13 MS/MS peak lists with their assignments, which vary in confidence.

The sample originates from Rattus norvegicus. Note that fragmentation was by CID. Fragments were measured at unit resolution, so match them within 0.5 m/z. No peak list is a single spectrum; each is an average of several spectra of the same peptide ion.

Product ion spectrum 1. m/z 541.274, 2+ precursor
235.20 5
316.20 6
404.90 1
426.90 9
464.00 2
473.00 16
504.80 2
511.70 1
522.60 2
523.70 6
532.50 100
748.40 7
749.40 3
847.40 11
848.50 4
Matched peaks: y7 748.40 | y8 847.40 | y9(2+) 473.00 | b2 235.20 | b3-H2O 316.20 | precursor-H2O(2+) 532.50 | y7 13C 749.40 | y8 13C 848.50
Shortlist:
1) HPVGHGHGQR (probable, 90%)
Elemental formula: C45H68N20O12; Cleavages seen: 3 of 9

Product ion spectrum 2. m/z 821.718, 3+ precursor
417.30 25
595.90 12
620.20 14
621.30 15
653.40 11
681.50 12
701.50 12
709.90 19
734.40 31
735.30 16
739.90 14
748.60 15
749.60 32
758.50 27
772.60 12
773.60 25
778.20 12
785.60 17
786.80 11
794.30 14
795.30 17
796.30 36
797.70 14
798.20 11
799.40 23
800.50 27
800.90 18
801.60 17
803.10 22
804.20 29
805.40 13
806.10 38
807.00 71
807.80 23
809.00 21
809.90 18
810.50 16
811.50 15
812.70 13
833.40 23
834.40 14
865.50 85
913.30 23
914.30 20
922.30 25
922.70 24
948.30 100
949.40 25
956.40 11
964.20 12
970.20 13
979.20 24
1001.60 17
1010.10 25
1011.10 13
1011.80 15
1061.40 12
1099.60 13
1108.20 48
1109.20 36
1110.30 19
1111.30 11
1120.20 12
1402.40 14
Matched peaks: y5 621.30 | y7 833.40 | y7(2+) 417.30 | y8 948.30 | y9 1061.40 | y10(2+) 595.90 | y11(2+) 653.40 | y12(2+) 709.90 | y15(2+) 865.50 | y16(2+) 922.70 | y17(2+) 979.20 | b5 620.20 | b6 734.40 | b13(2+) 758.50 | y14-H2O(2+) 806.10 | b13-H2O(2+) 749.60 | b14-H2O(2+) 807.00 | b6 13C 735.30 | y7 13C 834.40 | y8 13C 949.40
Shortlist:
1) LDDYLNTPLLDEIDPDSTEER (secure, 99%)
Elemental formula: C105H163N25O43; Cleavages seen: 10 of 20

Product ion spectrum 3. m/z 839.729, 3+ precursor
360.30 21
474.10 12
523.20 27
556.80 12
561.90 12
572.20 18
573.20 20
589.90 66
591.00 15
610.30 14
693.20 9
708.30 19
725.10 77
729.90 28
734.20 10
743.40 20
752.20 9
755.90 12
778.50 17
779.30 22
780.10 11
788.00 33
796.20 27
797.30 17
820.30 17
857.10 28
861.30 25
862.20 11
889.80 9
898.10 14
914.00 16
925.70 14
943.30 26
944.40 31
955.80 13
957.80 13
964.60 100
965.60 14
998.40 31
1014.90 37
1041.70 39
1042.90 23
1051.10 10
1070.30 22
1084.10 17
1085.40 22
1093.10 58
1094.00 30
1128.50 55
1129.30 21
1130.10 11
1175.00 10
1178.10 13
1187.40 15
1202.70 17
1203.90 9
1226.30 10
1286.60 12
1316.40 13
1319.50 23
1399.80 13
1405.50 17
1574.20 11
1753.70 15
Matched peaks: y3 360.30 | y4 523.20 | y5 610.30 | y6 725.10 | y7 796.20 | y8 943.30 | y10 1085.40 | y18(2+) 964.60 | y21(2+) 1093.10 | y22(2+) 1128.50 | b10 944.40 | b13 1319.50 | b15(2+) 752.20 | b16(2+) 788.00 | b17(2+) 861.30 | b20(2+) 998.40 | y21-H2O(2+) 1084.10 | b5-NH3 474.10 | b6-H2O 572.20 | b6-NH3 573.20 | b15-H2O(2+) 743.40 | y7 13C 797.30
Shortlist:
1) NFATGVPAVSMDELAAFADSYGQR (secure, 99%)
Elemental formula: C110H165N29O37S; Cleavages seen: 13 of 23

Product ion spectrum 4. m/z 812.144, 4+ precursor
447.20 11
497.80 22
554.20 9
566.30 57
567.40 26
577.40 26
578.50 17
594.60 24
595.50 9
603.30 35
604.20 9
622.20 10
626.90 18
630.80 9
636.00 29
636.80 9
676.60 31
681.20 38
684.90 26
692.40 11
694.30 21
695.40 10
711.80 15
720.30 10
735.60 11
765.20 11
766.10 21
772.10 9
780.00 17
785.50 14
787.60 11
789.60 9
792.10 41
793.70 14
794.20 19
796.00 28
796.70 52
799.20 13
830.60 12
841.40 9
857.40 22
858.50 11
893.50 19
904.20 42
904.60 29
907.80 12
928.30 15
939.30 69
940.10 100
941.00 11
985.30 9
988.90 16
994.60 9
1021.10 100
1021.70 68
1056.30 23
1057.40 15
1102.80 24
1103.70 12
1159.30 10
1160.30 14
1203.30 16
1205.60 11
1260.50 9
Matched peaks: y8 893.50 | y9 994.60 | y11(2+) 636.00 | y13(2+) 766.10 | y14(2+) 830.60 | y15(2+) 904.20 | y16(2+) 939.30 | y17(2+) 1021.10 | y17(3+) 681.20 | y18(2+) 1102.80 | y20(2+) 1203.30 | b8 841.40 | b11 1205.60 | b12(2+) 684.90 | b13(2+) 720.30 | b14(2+) 794.20 | b11(2+) or y15(3+) 603.30 | y7 or y20-H2O(3+) 796.70
Shortlist:
1) GRGPLM(ox)VNSNYYAM(ox)EM(ox)LYITPTHIQAAR (secure, 99%)
Elemental formula: C141H221N39O43S3; Cleavages seen: 10 of 27

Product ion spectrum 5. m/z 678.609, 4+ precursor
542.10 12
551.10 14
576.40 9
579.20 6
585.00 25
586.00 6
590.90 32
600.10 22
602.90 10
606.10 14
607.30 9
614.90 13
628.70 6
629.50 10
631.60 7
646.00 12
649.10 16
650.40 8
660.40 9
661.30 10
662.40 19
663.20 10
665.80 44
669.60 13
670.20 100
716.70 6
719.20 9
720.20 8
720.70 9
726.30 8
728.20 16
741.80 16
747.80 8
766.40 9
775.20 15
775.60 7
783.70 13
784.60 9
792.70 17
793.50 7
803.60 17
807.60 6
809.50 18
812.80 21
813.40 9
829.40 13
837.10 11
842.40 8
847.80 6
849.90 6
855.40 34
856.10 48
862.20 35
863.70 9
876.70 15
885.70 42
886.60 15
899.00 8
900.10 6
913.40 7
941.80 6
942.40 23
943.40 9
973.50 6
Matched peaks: y13(2+) 728.20 | y14(2+) 792.70 | y15(2+) 885.70 | y15(3+) 590.90 | b8 829.40 | b11(2+) 629.50 | b15(2+) or b23(3+) 856.10 | b9 or y16(2+) 942.40
Shortlist:
1) NGDGKEDLIWEILKVAQEHFGKGK (secure, 99%)
Elemental formula: C122H191N33O37; Cleavages seen: 4 of 23

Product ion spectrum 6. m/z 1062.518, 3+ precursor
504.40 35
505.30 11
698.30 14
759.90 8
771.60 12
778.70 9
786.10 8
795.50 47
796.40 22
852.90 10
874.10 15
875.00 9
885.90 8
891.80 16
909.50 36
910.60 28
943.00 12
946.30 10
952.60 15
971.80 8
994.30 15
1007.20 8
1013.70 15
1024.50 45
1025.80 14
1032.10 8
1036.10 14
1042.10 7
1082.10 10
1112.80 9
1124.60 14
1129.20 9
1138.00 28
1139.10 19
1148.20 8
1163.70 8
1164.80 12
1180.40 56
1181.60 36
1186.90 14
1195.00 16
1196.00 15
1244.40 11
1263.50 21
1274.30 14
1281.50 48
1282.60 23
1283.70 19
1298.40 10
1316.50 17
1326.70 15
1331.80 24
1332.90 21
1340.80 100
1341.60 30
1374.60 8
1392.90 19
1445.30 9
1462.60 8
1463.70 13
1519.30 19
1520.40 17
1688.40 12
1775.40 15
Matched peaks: y4 504.40 | y6 698.30 | y7 795.50 | y8 909.50 | y9 1024.50 | y11 1180.40 | y12 1281.50 | y19(2+) 1042.10 | y21(2+) 1163.70 | b19(2+) 1032.10 | b27(2+) 1463.70 | y4 13C 505.30 | y7 13C 796.40 | y11 13C 1181.60 | y12 13C 1282.60
Shortlist:
1) LCDKTTPTGWTLDQCIQTGVDNPGHPFIK (probable, 90%)
Elemental formula: C140H217N37O44S2; Cleavages seen: 11 of 28

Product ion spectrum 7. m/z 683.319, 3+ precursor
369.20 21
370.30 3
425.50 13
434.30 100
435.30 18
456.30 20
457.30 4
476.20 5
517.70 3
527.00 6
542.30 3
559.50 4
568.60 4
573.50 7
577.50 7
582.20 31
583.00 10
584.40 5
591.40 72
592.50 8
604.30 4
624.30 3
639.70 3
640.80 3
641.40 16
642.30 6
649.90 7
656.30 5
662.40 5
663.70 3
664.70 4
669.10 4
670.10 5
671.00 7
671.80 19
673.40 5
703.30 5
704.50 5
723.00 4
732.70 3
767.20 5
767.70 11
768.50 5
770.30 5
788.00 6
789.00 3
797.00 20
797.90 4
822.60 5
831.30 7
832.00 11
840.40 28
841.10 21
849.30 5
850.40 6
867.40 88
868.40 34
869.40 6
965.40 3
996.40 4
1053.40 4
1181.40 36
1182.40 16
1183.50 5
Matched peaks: y3 369.20 | y4 456.30 | y5 584.40 | y6 641.40 | y7 770.30 | y8 867.40 | y8(2+) 434.30 | y9 996.40 | y10(2+) 542.30 | y12(2+) 673.40 | y13(2+) 723.00 | b4 476.20 | b5 604.30 | b6 703.30 | b8 965.40 | b10 1181.40 | b10(2+) 591.40 | b14(2+) 797.00 | b15(2+) 840.40 | y6-NH3 624.30 | b10-H2O(2+) 582.20 | b7(2+) or y8-H2O(2+) 425.50 | y3 13C 370.30 | y4 13C 457.30 | y6 13C 642.30 | y8 13C 868.40 | b10 13C 1182.40
Shortlist:
1) KM(ox)SLQVM(ox)DSEPEGQSPPR (secure, 99%)
Elemental formula: C83H138N24O32S2; Cleavages seen: 11 of 17

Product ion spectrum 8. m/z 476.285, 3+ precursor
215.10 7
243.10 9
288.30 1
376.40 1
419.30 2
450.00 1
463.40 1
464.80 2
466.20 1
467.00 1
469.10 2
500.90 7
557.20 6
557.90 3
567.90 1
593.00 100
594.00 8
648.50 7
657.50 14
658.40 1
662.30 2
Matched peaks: y8(2+) 500.90 | y10(2+) 593.00 | y11(2+) 657.50 | b2 243.10 | y11-H2O(2+) 648.50 | a2 215.10
Shortlist:
1) LEALFPDLPKRK (probable, 90%)
Elemental formula: C67H111N17O17; Cleavages seen: 3 of 11

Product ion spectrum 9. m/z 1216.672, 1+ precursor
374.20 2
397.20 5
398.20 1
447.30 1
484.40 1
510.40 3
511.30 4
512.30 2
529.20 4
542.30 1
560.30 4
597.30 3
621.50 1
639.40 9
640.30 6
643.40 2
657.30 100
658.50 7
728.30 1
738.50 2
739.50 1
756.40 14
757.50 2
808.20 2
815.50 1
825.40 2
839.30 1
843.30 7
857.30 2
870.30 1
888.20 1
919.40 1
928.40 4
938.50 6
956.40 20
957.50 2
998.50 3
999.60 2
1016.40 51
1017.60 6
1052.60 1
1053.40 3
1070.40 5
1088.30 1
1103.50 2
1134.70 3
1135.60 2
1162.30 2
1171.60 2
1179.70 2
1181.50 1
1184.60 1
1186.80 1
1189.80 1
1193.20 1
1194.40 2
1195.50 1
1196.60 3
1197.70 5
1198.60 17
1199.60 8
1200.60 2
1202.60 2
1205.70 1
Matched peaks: y6 756.40 | y8 1016.40 | b8 956.40 | b6-H2O 639.40 | b8-H2O 938.50 | y5 or b6 657.30 | precursor-H2O 1198.60 | y6 13C 757.50 | b8 13C 957.50 | y8 13C 1017.60
Shortlist:
1) ISPYVPWINK (secure, 99%)
Elemental formula: C60H89N13O14; Cleavages seen: 3 of 9

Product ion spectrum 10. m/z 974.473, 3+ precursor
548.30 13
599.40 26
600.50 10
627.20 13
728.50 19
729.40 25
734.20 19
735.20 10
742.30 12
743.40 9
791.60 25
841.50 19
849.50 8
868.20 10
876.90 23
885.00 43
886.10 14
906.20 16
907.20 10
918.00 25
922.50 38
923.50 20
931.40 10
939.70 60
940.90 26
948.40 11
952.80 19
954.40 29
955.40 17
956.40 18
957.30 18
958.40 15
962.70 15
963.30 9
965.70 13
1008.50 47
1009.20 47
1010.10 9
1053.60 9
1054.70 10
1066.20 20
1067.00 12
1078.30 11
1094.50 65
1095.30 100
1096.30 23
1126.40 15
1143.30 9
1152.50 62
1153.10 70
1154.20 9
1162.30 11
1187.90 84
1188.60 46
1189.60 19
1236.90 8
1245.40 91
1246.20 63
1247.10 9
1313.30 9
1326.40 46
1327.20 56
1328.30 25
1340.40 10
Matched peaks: y7 599.40 | y8 728.50 | y9 841.50 | y10 954.40 | y11 1053.60 | y15(2+) 742.30 | y18(2+) 922.50 | y20(2+) 1008.50 | y21(2+) 1066.20 | y22(2+) 1094.50 | y23(2+) 1152.50 | y24(2+) 1187.90 | y25(2+) 1245.40 | y26(2+) 1326.40 | y26(3+) 885.00 | y27(3+) 918.00 | b5 548.30 | b10 963.30 | b11 1078.30 | b13 1340.40 | b22(2+) 1162.30 | y25-NH3(2+) 1236.90 | b22-H2O(2+) 1153.10 | y7 13C 600.50 | y10 13C 955.40
Shortlist:
1) LGVYDADGDGDFDVDDAKVLLEGPGGLAK (secure, 99%)
Elemental formula: C128H197N31O47; Cleavages seen: 17 of 28

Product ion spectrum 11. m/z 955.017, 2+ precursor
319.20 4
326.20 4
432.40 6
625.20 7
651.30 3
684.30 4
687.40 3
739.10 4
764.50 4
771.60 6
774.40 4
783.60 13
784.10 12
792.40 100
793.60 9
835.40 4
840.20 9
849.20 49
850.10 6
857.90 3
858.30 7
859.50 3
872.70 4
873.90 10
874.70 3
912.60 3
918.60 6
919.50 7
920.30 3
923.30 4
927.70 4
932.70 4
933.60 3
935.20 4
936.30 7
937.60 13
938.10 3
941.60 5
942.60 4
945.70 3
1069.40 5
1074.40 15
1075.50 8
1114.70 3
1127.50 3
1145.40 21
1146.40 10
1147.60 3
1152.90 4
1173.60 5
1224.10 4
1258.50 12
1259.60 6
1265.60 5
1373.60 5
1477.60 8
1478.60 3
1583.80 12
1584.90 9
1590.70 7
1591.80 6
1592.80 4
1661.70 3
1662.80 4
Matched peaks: y3 319.20 | y6 684.30 | y8 858.30 | y10 1074.40 | y11 1145.40 | y12 1258.50 | y13 1373.60 | y13(2+) 687.40 | y15 1583.80 | y15(2+) 792.40 | y16(2+) 849.20 | b3 326.20 | b6 651.30 | b7 764.50 | b8 835.40 | b14 1477.60 | b15 1590.70 | b16 1661.70 | y11-H2O 1127.50 | y10 13C 1075.50 | y11 13C 1146.40 | y12 13C 1259.60 | b14 13C 1478.60 | y15 13C 1584.90 | b15 13C 1591.80
Shortlist:
1) LVLPLDLADTSSHDIATK (secure, 99%)
Elemental formula: C84H141N21O29; Cleavages seen: 11 of 17

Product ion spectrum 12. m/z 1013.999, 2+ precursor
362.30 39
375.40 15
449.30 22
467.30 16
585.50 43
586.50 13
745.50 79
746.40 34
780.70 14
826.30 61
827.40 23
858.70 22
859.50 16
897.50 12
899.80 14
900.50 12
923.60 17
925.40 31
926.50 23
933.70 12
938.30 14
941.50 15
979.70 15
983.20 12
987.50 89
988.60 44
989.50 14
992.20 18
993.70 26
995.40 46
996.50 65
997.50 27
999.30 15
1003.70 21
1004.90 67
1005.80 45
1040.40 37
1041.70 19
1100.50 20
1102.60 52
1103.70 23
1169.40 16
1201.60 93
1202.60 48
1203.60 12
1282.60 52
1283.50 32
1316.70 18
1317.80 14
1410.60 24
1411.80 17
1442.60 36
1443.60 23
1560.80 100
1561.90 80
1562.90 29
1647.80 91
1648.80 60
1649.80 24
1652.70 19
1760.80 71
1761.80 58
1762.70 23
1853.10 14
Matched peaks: y3 375.40 | y6 745.50 | y8 987.50 | y9 1102.60 | y10 1201.60 | y11 1316.70 | y13 1560.80 | y14 1647.80 | y15 1760.80 | b4 467.30 | b7 826.30 | b8 925.40 | b9 1040.40 | b10 1169.40 | b11 1282.60 | b12 1442.60 | b14 1652.70 | b4-H2O 449.30 | y5 or b10(2+) 585.50 | precursor-H2O(2+) 1004.90 | y6 13C 746.40 | b7 13C 827.40 | b8 13C 926.50 | y8 13C 988.60 | y9 13C 1103.70 | y10 13C 1202.60 | b11 13C 1283.50 | y11 13C 1317.80 | b12 13C 1443.60 | y13 13C 1561.90 | y14 13C 1648.80 | y15 13C 1761.80
Shortlist:
1) HEISPFDVDEIC(cam)PISLR (secure, 99%)
Elemental formula: C89H139N23O29S; Cleavages seen: 11 of 16

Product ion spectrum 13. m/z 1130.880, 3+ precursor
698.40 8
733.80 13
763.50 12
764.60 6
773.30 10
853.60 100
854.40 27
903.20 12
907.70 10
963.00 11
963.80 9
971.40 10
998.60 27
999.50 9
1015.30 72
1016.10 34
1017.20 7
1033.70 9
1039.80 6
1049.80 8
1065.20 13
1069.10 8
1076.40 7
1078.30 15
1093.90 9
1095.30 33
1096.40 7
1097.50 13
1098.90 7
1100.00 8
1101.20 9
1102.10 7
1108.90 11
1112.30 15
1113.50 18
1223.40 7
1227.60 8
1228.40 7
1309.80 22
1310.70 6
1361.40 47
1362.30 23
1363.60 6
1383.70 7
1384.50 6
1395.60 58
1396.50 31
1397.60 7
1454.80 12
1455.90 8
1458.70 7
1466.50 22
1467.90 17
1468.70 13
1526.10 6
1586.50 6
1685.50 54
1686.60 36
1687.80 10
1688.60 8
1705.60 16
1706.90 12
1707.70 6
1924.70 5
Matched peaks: y13(2+) 698.40 | y14 1466.50 | y14(2+) 733.80 | y17 1705.60 | y17(2+) 853.60 | y18(2+) 903.20 | y21(2+) 1015.30 | y22(2+) 1065.20 | y27(2+) 1309.80 | y30(2+) 1467.90 | b7 773.30 | b13 1361.40 | b16 1586.50 | b17 1685.50 | b20 1924.70 | b20(2+) 963.00 | b21(2+) 998.60 | y10-H2O 1112.30 | b29(2+) or y13 1395.60 | b13 13C 1362.30 | b17 13C 1686.60
Shortlist:
1) IQDVGLM(ox)PMGGM(ox)VPGAVPAAAPAPEAAEEEDLPK (uncertain, 45%)
2) IQDVGLM(ox)PM(ox)GGMVPGAVPAAAPAPEAAEEEDLPK (uncertain, 40%)
3) anything else (outside chance, 15%)
Localization is not certain.